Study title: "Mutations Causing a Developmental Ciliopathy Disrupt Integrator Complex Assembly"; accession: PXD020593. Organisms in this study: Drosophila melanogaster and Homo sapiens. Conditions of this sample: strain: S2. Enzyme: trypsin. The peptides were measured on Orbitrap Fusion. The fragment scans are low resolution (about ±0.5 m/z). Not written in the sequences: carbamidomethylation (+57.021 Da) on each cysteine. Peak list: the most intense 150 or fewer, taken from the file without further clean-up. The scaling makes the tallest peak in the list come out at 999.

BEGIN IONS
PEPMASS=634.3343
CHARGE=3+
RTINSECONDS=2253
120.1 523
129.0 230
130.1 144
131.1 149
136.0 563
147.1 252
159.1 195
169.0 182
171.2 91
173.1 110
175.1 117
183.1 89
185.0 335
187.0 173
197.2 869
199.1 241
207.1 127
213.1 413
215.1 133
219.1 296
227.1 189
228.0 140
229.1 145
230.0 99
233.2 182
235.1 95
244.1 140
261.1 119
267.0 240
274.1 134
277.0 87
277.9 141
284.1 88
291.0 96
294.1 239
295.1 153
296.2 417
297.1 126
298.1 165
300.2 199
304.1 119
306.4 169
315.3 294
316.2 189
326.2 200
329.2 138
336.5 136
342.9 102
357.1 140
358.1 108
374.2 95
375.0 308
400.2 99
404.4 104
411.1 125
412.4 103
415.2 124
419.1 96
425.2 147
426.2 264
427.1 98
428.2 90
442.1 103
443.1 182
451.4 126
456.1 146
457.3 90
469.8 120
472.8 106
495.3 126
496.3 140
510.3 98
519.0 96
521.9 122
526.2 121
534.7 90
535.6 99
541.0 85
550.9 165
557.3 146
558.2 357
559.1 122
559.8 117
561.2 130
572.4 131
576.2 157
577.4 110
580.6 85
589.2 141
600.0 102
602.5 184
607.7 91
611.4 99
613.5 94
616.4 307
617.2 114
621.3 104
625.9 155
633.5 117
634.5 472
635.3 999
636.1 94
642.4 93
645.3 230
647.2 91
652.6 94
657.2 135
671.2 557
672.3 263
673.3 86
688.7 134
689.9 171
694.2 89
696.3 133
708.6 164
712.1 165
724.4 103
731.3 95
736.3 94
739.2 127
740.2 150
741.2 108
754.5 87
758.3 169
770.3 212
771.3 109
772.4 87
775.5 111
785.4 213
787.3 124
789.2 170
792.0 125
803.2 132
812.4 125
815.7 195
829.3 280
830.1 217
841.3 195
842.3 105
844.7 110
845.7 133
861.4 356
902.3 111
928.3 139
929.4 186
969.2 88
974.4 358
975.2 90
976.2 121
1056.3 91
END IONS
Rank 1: YMFLLAYASAVIDQPAK
Probability correct: 99%
Formula: C90H137N19O24S | Error: +0.3 ppm | Bond coverage: 10 of 16 | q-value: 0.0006 | Neutral mass: 1899.981 Da | Stretches of unproven order: Y1-F3, L4-Y7, P15-A16
Interpreted peaks: 120.1 = imm(F), 136.0 = imm(Y), 147.1 = y1, 315.3 = y3, 442.1 = b3, 443.1 = y4, 558.2 = y5, 559.1 = y5 isotope, 671.2 = y6, 672.3 = y6 isotope, 770.3 = y7, 771.3 = y7 isotope, 841.3 = y8, 842.3 = y8 isotope, 902.3 = b7, 928.3 = y9